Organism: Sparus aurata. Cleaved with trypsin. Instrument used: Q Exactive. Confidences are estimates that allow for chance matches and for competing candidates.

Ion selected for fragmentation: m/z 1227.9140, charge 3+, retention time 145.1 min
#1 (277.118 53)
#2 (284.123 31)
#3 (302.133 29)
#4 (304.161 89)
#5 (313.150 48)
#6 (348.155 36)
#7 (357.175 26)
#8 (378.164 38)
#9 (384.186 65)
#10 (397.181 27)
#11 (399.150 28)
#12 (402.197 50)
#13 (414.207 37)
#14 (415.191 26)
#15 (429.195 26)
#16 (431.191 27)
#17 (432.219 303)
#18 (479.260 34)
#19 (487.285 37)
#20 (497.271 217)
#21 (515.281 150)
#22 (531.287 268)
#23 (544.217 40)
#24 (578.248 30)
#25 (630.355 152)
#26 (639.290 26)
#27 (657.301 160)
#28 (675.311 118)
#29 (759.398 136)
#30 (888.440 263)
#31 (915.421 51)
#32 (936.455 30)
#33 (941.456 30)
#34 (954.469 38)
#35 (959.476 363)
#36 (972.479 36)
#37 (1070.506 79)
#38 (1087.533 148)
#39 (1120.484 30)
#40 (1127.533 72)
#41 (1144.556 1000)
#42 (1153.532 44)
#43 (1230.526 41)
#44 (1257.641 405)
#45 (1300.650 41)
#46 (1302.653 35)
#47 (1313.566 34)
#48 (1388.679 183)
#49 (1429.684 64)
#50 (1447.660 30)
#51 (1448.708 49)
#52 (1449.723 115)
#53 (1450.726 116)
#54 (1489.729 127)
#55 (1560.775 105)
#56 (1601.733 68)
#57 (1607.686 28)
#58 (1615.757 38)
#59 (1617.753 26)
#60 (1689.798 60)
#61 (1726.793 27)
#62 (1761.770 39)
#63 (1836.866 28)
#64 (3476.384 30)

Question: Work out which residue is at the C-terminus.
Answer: R, arginine.

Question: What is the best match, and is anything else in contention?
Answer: ATGATIC(+57.02)PSLTNLEGEETFEATMLGQAEEVVQER, 99%

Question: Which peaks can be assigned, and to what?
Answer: 304.161 -> y2, 432.219 -> y3, 531.287 -> y4, 630.355 -> y5, 759.398 -> y6, 888.440 -> y7, 959.476 -> y8, 1087.533 -> y9, 1144.556 -> y10, 1257.641 -> y11, 1388.679 -> y12, 1489.729 -> y13, 1560.775 -> y14, 1689.798 -> y15, 1836.866 -> y16, 1726.793 -> y31^2, 402.197 -> b5, 515.281 -> b6, 675.311 -> b7, 972.479 -> b10, 1300.650 -> b13, 1429.684 -> b14, 1615.757 -> b16, 414.207 -> y3-H2O, 415.191 -> y3-NH3, 1070.506 -> y9-NH3, 1127.533 -> y10-NH3, 384.186 -> b5-H2O, 497.271 -> b6-H2O, 657.301 -> b7-H2O, 954.469 -> b10-H2O, 487.285 -> a6, 277.118 -> FE internal, 284.123 -> EAT-H2O internal, 302.133 -> EAT internal, 348.155 -> FEA internal, 357.175 -> NLE internal, 378.164 -> ETF internal, 429.195 -> LEGE internal

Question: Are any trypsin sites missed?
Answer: No.

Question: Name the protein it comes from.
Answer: T-complex protein 1 subunit alpha (TCP1, A0A671UZ95), residues 325 to 358.

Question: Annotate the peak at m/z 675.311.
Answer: Ion b7 is the peak at m/z 675.311: the first 7 residues (ATGATIC), charge 1+.